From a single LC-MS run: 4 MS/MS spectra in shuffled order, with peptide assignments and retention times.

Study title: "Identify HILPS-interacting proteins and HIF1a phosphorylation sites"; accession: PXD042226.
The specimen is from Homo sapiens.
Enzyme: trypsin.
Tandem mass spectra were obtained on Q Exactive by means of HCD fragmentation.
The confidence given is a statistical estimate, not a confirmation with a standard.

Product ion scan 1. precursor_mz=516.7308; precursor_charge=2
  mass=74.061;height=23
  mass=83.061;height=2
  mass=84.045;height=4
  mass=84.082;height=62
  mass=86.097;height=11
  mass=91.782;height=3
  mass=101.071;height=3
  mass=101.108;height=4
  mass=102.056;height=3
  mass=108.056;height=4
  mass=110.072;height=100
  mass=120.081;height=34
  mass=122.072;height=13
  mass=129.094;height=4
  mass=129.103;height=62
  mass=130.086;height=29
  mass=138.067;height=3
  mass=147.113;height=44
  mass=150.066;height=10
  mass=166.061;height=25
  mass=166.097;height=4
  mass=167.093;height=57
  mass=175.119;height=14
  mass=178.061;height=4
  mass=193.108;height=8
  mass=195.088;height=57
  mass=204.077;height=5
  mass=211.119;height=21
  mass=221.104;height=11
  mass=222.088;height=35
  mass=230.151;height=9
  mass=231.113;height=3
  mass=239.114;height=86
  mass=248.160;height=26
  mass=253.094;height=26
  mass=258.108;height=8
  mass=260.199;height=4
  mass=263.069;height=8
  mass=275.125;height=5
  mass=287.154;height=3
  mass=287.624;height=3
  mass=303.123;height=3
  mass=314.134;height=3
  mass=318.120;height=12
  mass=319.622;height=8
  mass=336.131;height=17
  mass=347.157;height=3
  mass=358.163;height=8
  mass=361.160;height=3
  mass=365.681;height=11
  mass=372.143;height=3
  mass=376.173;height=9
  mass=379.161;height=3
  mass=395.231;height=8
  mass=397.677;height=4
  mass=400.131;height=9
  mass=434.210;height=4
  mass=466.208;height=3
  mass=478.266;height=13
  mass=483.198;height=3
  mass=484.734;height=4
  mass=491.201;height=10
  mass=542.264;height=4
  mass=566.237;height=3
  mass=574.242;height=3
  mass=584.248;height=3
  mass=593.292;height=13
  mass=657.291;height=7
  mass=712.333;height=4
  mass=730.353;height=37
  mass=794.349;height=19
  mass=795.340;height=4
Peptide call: THHDM[Oxidation]FTK
Confidence: 99%
Peaks accounted for: {"110.072": "immonium H", "239.114": "b2", "84.082": "immonium K-17", "129.103": "y1-18", "147.113": "y1", "730.353": "y6-64", "120.081": "immonium F", "130.086": "y1-17", "248.160": "y2", "253.094": "HD internal", "74.061": "a1", "211.119": "a2", "794.349": "y6", "478.266": "y4-64", "593.292": "y5-64", "365.681": "y6-64^2", "221.104": "b2-18", "491.201": "b4", "230.151": "y2-18", "400.131": "HDM[Oxidation] internal", "376.173": "b3", "358.163": "b3-18", "319.622": "b5^2", "263.069": "DM[Oxidation] internal", "395.231": "y3", "657.291": "y5", "275.125": "HH internal", "484.734": "p-64^2", "542.264": "y4", "397.677": "y6^2", "434.210": "y7-64^2", "101.108": "immonium K", "466.208": "y7^2"}
RT (min): 13.2

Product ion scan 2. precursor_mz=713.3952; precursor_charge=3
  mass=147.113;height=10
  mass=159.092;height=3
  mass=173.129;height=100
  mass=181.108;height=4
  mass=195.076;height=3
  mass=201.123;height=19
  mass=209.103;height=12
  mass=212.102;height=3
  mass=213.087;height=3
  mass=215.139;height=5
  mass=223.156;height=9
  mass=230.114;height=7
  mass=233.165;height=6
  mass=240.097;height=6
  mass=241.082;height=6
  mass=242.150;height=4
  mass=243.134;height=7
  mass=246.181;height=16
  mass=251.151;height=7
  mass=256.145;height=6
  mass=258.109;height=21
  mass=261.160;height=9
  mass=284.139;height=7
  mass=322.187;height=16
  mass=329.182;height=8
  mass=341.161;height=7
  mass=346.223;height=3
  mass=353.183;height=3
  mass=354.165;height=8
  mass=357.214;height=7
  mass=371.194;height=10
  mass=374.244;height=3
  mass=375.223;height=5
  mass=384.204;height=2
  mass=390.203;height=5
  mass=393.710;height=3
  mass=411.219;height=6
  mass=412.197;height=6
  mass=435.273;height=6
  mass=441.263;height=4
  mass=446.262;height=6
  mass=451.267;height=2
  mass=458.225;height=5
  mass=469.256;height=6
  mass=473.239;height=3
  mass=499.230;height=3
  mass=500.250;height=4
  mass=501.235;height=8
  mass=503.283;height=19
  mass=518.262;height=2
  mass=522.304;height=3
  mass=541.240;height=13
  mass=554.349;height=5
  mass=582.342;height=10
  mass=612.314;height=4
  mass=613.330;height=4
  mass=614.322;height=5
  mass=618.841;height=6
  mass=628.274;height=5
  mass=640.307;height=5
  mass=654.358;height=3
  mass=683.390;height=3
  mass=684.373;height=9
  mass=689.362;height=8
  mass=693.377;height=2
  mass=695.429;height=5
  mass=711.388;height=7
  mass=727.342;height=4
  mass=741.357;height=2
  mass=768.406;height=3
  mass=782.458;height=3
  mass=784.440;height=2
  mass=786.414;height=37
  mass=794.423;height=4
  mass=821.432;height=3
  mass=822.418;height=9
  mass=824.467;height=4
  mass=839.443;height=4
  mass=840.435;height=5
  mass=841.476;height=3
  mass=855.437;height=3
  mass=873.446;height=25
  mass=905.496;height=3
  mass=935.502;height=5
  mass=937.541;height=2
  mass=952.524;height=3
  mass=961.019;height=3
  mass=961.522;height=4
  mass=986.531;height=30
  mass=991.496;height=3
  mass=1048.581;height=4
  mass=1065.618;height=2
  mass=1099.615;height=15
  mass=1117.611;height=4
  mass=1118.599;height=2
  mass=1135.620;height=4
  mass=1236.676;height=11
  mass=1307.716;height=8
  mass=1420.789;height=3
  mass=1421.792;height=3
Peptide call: SLQELFLAHILSPWGAEVK
Confidence: 99%
Peaks accounted for: {"173.129": "a2", "786.414": "y7", "986.531": "y9", "873.446": "y8", "258.109": "QE internal", "503.283": "y5", "201.123": "b2", "322.187": "LAH internal", "246.181": "y2", "1099.615": "y10", "541.240": "PWGAE internal", "209.103": "AH internal", "1236.676": "y11", "147.113": "y1", "371.194": "LQE internal", "223.156": "HI-28 internal", "261.160": "LF internal", "689.362": "y6", "329.182": "b3", "1307.716": "y12", "341.161": "PWG internal", "230.114": "QE-28 internal", "284.139": "PW internal", "357.214": "y3-18", "243.134": "EL internal", "251.151": "HI internal", "412.197": "PWGA internal", "469.256": "FLAH internal", "233.165": "LF-28 internal", "435.273": "LAHI internal", "446.262": "y4", "240.097": "QE-18 internal", "618.841": "y11^2", "256.145": "PW-28 internal", "640.307": "PWGAEV internal", "390.203": "ELF internal", "375.223": "y3", "215.139": "EL-28 internal", "458.225": "b4", "1135.620": "b10-17", "961.522": "y17-17^2 iso1", "242.150": "LQ internal", "181.108": "AH-28 internal", "159.092": "immonium W", "353.183": "LQE-18 internal", "961.019": "y17-17^2", "855.437": "y8-18", "1421.792": "y13 iso1", "654.358": "y12^2", "768.406": "y7-18", "905.496": "y16^2", "374.244": "LFL internal", "393.710": "y7^2", "1420.789": "y13", "451.267": "HILS internal", "518.262": "QELF internal", "784.440": "y14^2"}
RT (min): 68.5

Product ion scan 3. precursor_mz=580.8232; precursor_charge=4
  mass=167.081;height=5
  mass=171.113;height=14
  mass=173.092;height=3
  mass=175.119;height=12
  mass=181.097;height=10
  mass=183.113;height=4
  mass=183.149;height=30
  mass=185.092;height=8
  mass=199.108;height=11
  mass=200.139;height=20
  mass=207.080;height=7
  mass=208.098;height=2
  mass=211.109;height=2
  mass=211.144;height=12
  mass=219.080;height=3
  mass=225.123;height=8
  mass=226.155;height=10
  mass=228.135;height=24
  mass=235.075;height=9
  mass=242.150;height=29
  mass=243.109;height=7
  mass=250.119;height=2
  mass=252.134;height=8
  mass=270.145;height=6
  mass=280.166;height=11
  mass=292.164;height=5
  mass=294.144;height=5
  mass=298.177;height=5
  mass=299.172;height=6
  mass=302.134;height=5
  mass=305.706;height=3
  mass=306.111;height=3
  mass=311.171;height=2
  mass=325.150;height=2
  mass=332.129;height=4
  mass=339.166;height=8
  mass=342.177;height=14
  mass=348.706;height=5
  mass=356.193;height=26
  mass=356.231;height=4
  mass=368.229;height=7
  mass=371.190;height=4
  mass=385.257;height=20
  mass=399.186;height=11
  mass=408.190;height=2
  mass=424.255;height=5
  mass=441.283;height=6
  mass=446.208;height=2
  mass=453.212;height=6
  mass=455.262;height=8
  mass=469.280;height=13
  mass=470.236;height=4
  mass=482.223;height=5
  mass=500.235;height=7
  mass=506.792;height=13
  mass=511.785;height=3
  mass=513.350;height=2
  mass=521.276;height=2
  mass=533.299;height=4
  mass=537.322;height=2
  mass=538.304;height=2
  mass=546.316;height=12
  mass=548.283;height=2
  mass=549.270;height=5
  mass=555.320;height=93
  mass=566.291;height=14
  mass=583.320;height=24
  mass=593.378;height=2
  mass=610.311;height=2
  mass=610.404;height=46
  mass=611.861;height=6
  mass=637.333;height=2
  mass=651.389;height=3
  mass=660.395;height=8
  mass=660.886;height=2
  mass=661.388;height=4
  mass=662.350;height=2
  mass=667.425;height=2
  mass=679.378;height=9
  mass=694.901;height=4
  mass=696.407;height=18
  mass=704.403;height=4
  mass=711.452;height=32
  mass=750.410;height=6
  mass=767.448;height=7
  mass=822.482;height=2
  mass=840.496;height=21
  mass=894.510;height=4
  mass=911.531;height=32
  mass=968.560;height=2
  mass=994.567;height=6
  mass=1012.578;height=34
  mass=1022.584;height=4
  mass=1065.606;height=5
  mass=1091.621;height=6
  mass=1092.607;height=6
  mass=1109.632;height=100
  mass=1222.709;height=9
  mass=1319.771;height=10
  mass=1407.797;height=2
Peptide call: LQNINLAM[Oxidation]SPLPTAETPKPLR
Confidence: 99%
Peaks accounted for: {"1109.632": "y10", "555.320": "y10^2", "610.404": "y5", "1012.578": "y9", "911.531": "y8", "711.452": "y6", "183.149": "PL-28 internal", "242.150": "b2", "356.193": "b3", "583.320": "b5", "228.135": "NI internal", "840.496": "y7", "385.257": "y3", "200.139": "NI-28 internal", "696.407": "b6", "566.291": "b5-17", "342.177": "NIN internal", "171.113": "PT-28 internal", "506.792": "y9^2", "469.280": "b4", "546.316": "y10-18^2", "211.144": "PL internal", "175.119": "y1", "199.108": "PT internal", "280.166": "SPL-18 internal", "399.186": "PTAE internal", "181.097": "PT-18 internal", "226.155": "PK internal", "1319.771": "y12", "235.075": "M[Oxidation]S internal", "679.378": "b6-17", "1222.709": "y11", "455.262": "NINL internal", "252.134": "PTA-18 internal", "185.092": "SP internal", "225.123": "b2-17", "660.395": "y12^2", "339.166": "b3-17", "767.448": "b7", "207.080": "M[Oxidation]S-28 internal", "500.235": "PTAET internal", "243.109": "QN internal", "368.229": "y3-17", "611.861": "y11^2", "441.283": "a4", "299.172": "NLA internal", "1092.607": "y10-17", "750.410": "b7-17", "994.567": "y9-18", "270.145": "PTA internal", "1091.621": "y10-18", "302.134": "TAE internal", "424.255": "TPKP internal", "167.081": "SP-18 internal", "298.177": "SPL internal", "470.236": "QNIN internal", "694.901": "y13-18^2", "332.129": "M[Oxidation]SP internal", "356.231": "y6^2", "894.510": "y8-17", "173.092": "TA internal", "219.080": "AM[Oxidation] internal", "305.706": "y5^2", "651.389": "y12-18^2", "306.111": "AM[Oxidation]S internal", "446.208": "NLAM[Oxidation] internal", "593.378": "y5-17", "513.350": "y4", "822.482": "y7-18"}
RT (min): 43.2

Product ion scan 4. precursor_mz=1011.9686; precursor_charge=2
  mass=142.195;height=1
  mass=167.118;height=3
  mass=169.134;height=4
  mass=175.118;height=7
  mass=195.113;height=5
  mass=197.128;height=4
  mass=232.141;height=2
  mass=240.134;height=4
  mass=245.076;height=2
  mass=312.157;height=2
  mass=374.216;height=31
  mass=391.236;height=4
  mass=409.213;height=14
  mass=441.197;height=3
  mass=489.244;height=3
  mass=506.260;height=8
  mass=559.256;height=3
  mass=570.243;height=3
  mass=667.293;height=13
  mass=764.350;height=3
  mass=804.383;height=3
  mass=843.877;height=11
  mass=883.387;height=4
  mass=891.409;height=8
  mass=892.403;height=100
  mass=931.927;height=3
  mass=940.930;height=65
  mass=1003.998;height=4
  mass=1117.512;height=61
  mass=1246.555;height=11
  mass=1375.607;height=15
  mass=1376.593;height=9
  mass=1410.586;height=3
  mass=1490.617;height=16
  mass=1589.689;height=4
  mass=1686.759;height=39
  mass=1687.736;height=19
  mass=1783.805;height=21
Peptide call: AAPPPVDEEPESSEVDAAGR
Confidence: 99%
Peaks accounted for: {"892.403": "y17^2", "940.930": "y18^2", "1117.512": "y11", "1686.759": "y16", "374.216": "y4", "1783.805": "y17", "1490.617": "y14", "1375.607": "y13", "667.293": "PPVDEE internal", "1246.555": "y12", "843.877": "y16^2", "506.260": "PPPVD internal", "891.409": "y9", "175.118": "y1", "195.113": "PP internal", "391.236": "PPPV internal", "883.387": "y17-18^2", "169.134": "PV-28 internal", "197.128": "PV internal", "240.134": "b3", "1589.689": "y15", "804.383": "y8", "167.118": "PP-28 internal", "559.256": "y11^2", "570.243": "PVDEE internal", "931.927": "y18-18^2", "441.197": "PVDE internal", "489.244": "y5", "312.157": "PVD internal", "245.076": "DE internal", "232.141": "y2"}
RT (min): 29.1